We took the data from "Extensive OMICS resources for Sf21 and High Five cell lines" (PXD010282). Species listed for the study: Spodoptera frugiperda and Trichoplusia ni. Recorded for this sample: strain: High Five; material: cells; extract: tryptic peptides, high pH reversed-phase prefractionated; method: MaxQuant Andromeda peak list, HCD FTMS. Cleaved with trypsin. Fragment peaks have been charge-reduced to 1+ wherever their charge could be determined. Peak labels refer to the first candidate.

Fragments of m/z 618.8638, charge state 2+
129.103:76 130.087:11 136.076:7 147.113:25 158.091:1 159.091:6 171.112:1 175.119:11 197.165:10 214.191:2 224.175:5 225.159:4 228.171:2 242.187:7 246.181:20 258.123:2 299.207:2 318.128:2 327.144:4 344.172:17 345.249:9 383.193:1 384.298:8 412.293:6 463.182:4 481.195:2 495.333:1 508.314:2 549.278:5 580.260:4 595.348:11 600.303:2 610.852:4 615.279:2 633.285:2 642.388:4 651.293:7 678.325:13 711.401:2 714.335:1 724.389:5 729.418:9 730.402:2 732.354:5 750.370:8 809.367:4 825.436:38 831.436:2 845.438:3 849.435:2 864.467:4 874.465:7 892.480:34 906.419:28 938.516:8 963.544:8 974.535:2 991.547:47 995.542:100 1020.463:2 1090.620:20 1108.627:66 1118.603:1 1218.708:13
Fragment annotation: y1 = 147.113 | y2 = 246.181 | y3 = 345.249 | y4 = 508.314 | y5 = 595.348 | y6 = 724.389 | y7 = 825.436 | y8 = 938.516 | y9 = 995.542 | y10 = 1108.627 | b2 = 242.187 | b3 = 299.207 | b4 = 412.293 | b6 = 642.388 | b7 = 729.418 | b8 = 892.480 | b9 = 991.547 | b10 = 1090.620 | y1-H2O = 129.103 | y1-NH3 = 130.087 | y2-H2O = 228.171 | b2-H2O = 224.175 | b2-NH3 = 225.159 | b5-H2O = 495.333 | b7-H2O = 711.401 | b8-H2O = 874.465 | a2 = 214.191 | a4 = 384.298 | internal LG = 171.112 | internal TES = 318.128 | internal TESY = 481.195 | Imm-Y = 136.076
Top candidate: KLGITESYVVK
Est. probability: 99%
Alternative assignments: none in contention
Chemical formula: C57H97N13O17 | Precursor error: +0.4 ppm | Cleavages seen: 10 of 10 | Measured neutral mass: 1235.713 Da